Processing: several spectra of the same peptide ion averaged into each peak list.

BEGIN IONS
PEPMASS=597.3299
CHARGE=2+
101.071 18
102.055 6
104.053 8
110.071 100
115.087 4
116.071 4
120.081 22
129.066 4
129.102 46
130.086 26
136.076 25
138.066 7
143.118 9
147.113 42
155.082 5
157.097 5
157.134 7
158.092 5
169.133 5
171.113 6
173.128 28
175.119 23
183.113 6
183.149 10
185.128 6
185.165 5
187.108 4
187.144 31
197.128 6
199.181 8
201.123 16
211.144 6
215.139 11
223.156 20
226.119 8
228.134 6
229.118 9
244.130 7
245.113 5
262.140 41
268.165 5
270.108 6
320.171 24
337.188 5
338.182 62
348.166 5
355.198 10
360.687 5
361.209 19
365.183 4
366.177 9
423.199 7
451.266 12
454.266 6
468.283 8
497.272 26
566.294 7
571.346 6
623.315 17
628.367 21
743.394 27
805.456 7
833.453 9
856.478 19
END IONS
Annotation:
147.11	y1
262.14	y2
361.21	y3
571.35	y5
628.37	y6
743.39	y7
856.48	y8
497.27	y9(2+)
201.12	b2
338.18	b3
451.27	b4
566.29	b5
623.32	b6
360.69	b7(2+)
833.45	b8
129.10	y1-H2O
130.09	y1-NH3
244.13	y2-H2O
245.11	y2-NH3
183.11	b2-H2O
320.17	b3-H2O
173.13	a2
805.46	a8
155.08	int. GP
183.15	int. PI-CO
211.14	int. PI
229.12	int. LN[Deamidated]
268.17	int. GPI
270.11	int. N[Deamidated]GP
366.18	int. HLN[Deamidated]
423.20	int. HLN[Deamidated]G
110.07	Imm-H
Top candidate: SLHLN[Deamidated]GPIVDK
Probability correct: 99%
Could also be: none
PTMs: deamidation on N5
Calculated monoisotopic mass: 1192.6452 Da
Order taken from the database: S1-L2

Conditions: In terms of species, the sample is from Escherichia coli. Fragmentation was done with HCD.